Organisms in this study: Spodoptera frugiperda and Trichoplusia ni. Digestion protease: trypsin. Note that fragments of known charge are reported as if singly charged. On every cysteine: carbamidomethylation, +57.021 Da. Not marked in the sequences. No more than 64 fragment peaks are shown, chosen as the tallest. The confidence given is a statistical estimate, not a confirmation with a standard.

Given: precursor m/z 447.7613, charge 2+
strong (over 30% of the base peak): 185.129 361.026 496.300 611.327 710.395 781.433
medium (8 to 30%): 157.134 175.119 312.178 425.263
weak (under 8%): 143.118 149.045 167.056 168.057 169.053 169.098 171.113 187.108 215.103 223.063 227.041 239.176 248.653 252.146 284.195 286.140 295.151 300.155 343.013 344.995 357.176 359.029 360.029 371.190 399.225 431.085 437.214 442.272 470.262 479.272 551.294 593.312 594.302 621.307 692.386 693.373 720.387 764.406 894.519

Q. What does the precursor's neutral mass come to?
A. From (m/z − 1.00728) × 2 we get 893.508 Da.

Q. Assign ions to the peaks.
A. 175.119 is y1+ +R; 312.178 is y2+ +H; 425.263 is y3+ +L; 496.300 is y4+ +A; 248.653 is y4++; 611.327 is y5+ +D; 710.395 is y6+ +V; 781.433 is y7+ +A; 185.129 is b2+ +LA; 284.195 is b3+ +V; 399.225 is b4+ +D; 470.262 is b5+ +A; 295.151 is y2-NH3+; 479.272 is y4-NH3+; 593.312 is y5-H2O+; 594.302 is y5-NH3+; 692.386 is y6-H2O+; 693.373 is y6-NH3+; 764.406 is y7-NH3+; 157.134 is a2+; 894.519 is precursor+; 143.118 is int(AV-CO); 171.113 is int(AV); 187.108 is int(VD-CO); 215.103 is int(VD); 286.140 is int(AVD); 300.155 is int(DAL); 357.176 is int(AVDA); 437.214 is int(DALH)

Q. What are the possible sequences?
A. LAVDALHR
Assignment confidence: 99%

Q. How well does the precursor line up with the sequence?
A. m/z (calc) = 447.7614; error = -0.3 ppm.

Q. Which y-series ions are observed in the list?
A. y1, y2, y3, y4, y5, y6 and y7.

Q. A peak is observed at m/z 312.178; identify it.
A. Peak at m/z 312.178, assigned y2+: the last 2 residues (HR), charge 1+.